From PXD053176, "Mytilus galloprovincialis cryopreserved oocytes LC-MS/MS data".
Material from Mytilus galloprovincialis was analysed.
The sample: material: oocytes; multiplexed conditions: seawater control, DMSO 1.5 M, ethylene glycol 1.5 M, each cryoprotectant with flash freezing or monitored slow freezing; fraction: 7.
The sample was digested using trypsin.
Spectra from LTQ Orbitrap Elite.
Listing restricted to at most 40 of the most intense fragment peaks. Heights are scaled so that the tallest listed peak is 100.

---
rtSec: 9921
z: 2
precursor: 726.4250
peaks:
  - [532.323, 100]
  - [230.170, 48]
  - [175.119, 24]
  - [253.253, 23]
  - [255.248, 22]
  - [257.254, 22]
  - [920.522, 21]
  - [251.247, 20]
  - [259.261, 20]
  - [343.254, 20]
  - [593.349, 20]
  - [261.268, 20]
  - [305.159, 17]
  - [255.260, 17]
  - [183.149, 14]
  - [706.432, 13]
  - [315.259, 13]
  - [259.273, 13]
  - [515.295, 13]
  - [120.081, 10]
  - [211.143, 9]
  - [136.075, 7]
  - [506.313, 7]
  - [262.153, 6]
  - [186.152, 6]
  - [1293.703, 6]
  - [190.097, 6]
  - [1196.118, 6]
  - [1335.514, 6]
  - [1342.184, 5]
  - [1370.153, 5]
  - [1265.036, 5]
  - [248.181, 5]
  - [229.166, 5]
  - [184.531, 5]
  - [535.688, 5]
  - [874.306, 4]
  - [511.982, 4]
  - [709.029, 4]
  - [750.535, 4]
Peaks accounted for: 175.119: y1+, 532.323: y4+, 343.254: b1+, 506.313: b2+, 593.349: b3+, 706.432: b4+, 920.522: b6+, 305.159: y2-NH3+, 515.295: y4-NH3+, 315.259: a1+, 183.149: int(PI-CO), 211.143: int(PI), 120.081: imm(F), 136.075: imm(Y), 230.170: intact tag
Assignment: [+229.1629]-LYSIVDPIFR
Posterior probability: 99%
Mods: a TMT 6/10/11-plex tag on the N-terminus | Elemental formula: C67[13C]4H111N14[15N]O17 | Calculated monoisotopic mass: 1450.8387 Da | Error: -2.2 ppm | Explained intensity: 58% | Cleavages seen: 6 of 9 | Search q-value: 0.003 | Source protein: Uncharacterized protein (MGAL_10B061250, A0A8B6HAA0) | Location: 255-264 | Observed mass: 1450.835 Da